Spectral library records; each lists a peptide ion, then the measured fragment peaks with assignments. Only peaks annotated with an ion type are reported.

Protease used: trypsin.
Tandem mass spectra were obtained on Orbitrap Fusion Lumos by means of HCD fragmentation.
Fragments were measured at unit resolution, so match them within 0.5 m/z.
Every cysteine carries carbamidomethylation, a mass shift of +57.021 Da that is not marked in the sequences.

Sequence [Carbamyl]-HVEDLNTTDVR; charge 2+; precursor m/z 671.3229
153.04	21	a1
175.08	9	y1
181.06	34	b1
257.15	3	y2-17
263.15	9	b2-17
274.22	78	y2
280.13	14	b2
389.21	4	y3
392.23	21	b3-17
393.24	3	b3-17 13C
409.22	5	b3
473.28	2	y4-17
490.26	6	y4
524.25	6	b4
525.21	2	b4 13C
591.36	14	y5
592.38	7	y5 13C
637.40	2	b5
688.38	6	y6-17
689.38	2	y6-17 13C
705.39	30	y6
706.42	11	y6 13C
734.38	4	b6-17
735.45	2	b6-17 13C
801.46	2	y7-17
818.49	45	y7
819.53	14	y7 13C
916.48	4	y8-17
933.49	49	y8
934.46	18	y8 13C
1044.55	11	y9-18
1051.46	3	b9-17
1052.53	2	b9-17 13C
1062.53	100	y9
1063.54	44	y9 13C
1143.64	2	y10-18
1161.61	65	y10
1162.60	35	y10 13C
Probability correct: 85%

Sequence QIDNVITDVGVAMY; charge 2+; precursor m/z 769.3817
182.11	29	y1
295.15	63	y2-18
313.15	50	y2
329.18	21	a3
471.24	18	b4
540.42	15	y5
542.28	15	a5
552.27	25	b5-18
553.28	75	b5-17
554.28	20	b5-17 13C
570.37	43	b5
571.32	15	b5 13C
666.41	40	b6-17
667.38	20	b6-17 13C
683.42	44	b6
684.48	20	b6 13C
784.42	17	b7
899.43	48	b8
900.35	23	b8 13C
980.51	23	b9-18
998.50	16	b9
1037.56	33	b10-18
1038.52	45	b10-17
1055.55	100	b10
1056.52	50	b10 13C
1225.61	19	b12
Probability correct: 99%

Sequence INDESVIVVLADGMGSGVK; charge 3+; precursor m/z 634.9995
228.10	7	b2
315.21	11	a3
390.24	9	y4
447.29	17	y5
448.19	7	y5 13C
485.44	22	b9(2+)
541.27	8	b5-18
559.26	11	b5
578.36	11	y6
623.29	8	y13(2+)
630.39	8	a6
640.32	13	b6-18
641.30	14	b6-17
658.38	27	b6
659.40	14	b6 13C
732.30	7	y8-18
743.48	9	a7
750.38	59	y8
751.36	22	y8 13C
753.37	14	b7-18
757.43	10	b15(2+)
771.42	34	b7
772.41	9	b7 13C
821.43	100	y9
822.44	42	y9 13C
852.51	13	b8-18
870.49	28	b8
871.46	15	b8 13C
934.51	52	y10
935.52	24	y10 13C
969.57	15	b9
1033.59	21	y11
1034.48	14	y11 13C
Probability correct: 99%